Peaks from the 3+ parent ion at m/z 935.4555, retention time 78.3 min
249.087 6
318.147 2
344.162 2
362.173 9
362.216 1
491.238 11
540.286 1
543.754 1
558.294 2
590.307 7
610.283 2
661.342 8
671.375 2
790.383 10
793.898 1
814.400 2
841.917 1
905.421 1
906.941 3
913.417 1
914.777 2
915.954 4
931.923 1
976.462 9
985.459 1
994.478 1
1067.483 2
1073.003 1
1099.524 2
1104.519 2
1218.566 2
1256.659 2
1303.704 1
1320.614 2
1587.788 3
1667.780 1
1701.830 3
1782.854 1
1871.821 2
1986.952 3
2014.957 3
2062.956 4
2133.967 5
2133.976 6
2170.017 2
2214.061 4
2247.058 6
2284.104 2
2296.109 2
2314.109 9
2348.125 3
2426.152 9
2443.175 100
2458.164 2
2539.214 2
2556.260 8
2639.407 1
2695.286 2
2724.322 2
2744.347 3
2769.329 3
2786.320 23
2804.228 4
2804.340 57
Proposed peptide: M(+15.99)TLPVIATHYLDNTNQWEAVGMQR, 0.99
Formula: C122H190N34O38S2
Calculated monoisotopic mass: 2803.3422 Da
Explained intensity: 75%
Backbone bonds with an ion: 13 of 23
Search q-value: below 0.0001
Precursor neutral mass: 2803.345 Da
Order not fixed by the main ion series: M1-T2, P4-V5, T8-L11, D12-T14, G21-R24
Annotation: b2 (249.087) | b3-H2O (344.162) | b3 (362.173) | y4 (491.238) | b5-H2O (540.286) | y9-H2O(2+) (543.754) | b5 (558.294) | y5 (590.307) | y6 (661.342) | b6 (671.375) | y7 (790.383) | b14(2+) (793.898) | b15-H2O(2+) (841.917) | y8 (976.462) | y18(2+) (1067.483) | b19-NH3(2+) (1099.524) | y9 (1104.519) | y10 (1218.566) | b11 (1256.659) | b17 (2014.957) | y17 (2062.956) | y18 (2133.976) | y19 (2247.058) | b20-H2O (2296.109) | b20 (2314.109) | y21-NH3 (2426.152) | y21 (2443.175) | y22-NH3 (2539.214) | y22 (2556.260) | p (2804.340)

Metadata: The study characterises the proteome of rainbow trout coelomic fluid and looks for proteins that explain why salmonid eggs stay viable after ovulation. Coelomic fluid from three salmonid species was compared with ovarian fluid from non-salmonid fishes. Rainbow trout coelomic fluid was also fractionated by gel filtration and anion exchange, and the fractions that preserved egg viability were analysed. enzyme=trypsin. Which instrument? timsTOF Pro.